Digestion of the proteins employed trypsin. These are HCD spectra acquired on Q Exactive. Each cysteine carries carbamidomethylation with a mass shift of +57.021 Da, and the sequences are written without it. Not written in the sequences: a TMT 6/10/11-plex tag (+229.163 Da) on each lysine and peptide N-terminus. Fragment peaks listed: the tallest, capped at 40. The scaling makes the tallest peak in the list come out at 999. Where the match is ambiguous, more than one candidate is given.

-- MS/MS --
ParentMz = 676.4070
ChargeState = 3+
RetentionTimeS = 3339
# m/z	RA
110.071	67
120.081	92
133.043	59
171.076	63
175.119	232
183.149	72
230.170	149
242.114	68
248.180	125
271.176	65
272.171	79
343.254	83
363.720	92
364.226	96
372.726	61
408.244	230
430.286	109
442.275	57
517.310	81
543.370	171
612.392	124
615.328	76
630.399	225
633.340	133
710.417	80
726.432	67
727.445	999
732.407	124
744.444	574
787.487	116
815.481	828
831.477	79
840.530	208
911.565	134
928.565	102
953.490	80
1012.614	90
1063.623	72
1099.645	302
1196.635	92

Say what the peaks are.
175.119 y1; 230.170 intact tag; 271.176 y2-NH3; 343.254 b1; 364.226 y6++; 430.286 b2; 517.310 y4; 543.370 b3; 612.392 b4-H2O; 630.399 b4; 710.417 y6-NH3; 726.432 b5-H2O; 727.445 y6; 744.444 b5; 787.487 a6; 815.481 b6; 840.530 y7; 911.565 y8; 928.565 b7; 1012.614 y9; 1099.645 y10

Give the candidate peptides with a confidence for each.
LSLSNAISTALPLTQLR
Estimated probability: 99%
Could also be: none close

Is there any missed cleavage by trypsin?
Count: 0.